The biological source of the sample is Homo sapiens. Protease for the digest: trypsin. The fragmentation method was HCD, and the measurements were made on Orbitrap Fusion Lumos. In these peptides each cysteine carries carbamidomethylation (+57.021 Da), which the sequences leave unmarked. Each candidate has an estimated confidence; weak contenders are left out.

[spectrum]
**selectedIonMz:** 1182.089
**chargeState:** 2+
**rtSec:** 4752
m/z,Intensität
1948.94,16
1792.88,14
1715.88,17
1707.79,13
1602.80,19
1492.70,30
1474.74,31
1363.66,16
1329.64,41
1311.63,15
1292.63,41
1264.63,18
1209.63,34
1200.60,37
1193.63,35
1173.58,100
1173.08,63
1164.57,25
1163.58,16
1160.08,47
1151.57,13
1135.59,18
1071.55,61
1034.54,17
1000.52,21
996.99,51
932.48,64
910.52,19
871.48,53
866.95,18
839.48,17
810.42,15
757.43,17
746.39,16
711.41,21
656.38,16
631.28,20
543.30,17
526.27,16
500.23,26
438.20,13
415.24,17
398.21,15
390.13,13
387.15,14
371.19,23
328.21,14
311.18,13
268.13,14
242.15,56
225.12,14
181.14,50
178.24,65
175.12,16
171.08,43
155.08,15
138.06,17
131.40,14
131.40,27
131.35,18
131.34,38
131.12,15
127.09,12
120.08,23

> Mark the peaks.
181.14,y1+
328.21,y2+
415.24,y3+
543.30,y4+
656.38,y5+
757.43,y6+
871.48,y7+
1000.52,y8+
1071.55,y9+
1200.60,y10+
1329.64,y11+
746.39,y12++
810.42,y13++
866.95,y14++
932.48,y15++
996.99,y16++
242.15,b2+
371.19,b3+
500.23,b4+
631.28,b5+
1034.54,b8+
1163.58,b9+
1292.63,b10+
1363.66,b11+
1492.70,b12+
1707.79,b14+
1948.94,b16+
311.18,y2-NH3+
398.21,y3-NH3+
526.27,y4-NH3+
1311.63,y11-H2O+
1474.74,y12-NH3+
1602.80,y13-NH3+
1715.88,y14-NH3+
225.12,b2-NH3+
1135.59,a9+
1264.63,a10+
1173.08,precursor-H2O++
1173.58,precursor-NH3++
387.15,int QEE
390.13,int EEM
120.08,imm. F

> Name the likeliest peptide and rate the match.
LQEEMLQR(+6.02)EEAENTLQSFR(+6.02)
P(correct): 0.99

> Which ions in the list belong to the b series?
b2, b3, b4, b5, b8, b9, b10, b11, b12, b14 and b16.

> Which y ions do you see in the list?
y1, y2, y3, y4, y5, y6, y7, y8, y9, y10, y11, y12, y13, y14, y15 and y16.

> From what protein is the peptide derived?
Vimentin (VIM, P08670), residues 189 to 207.

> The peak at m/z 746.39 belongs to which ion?
The peak at m/z 746.39 is assigned to y12++, which represents the last 12 residues (REEAENTLQSFR), charge 2+.